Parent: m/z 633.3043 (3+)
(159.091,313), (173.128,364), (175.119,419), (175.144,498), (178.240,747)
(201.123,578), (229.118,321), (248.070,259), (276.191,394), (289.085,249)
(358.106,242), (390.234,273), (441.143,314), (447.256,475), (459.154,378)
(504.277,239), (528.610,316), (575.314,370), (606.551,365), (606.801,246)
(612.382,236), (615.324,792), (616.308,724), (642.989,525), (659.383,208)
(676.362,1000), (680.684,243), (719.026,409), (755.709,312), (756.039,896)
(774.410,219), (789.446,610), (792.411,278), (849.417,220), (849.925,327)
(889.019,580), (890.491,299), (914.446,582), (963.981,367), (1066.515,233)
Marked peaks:
* 159.091 = imm W
Putative peptide: FVRFEHGGQDSVYWK[Carbamyl]
Confidence: 35%
Neutral mass: 1896.891 Da

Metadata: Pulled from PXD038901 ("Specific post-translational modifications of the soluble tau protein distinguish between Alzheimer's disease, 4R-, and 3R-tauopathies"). The sample derives from Homo sapiens. The study asks whether post-translational modifications of soluble and aggregated tau distinguish Alzheimer's disease, 4R-tauopathies and 3R-tauopathies. Post mortem cortex from Alzheimer's disease, corticobasal degeneration, Pick's disease, frontotemporal lobar degeneration and non-demented control donors was split into sarkosyl-soluble and sarkosyl-insoluble fractions. These were analysed by untargeted and targeted LC-MS/MS. Recorded for this sample: material: post mortem brain cortex. The digestion used trypsin. The measurements used Orbitrap Fusion Lumos as the mass spectrometer and HCD for fragmentation.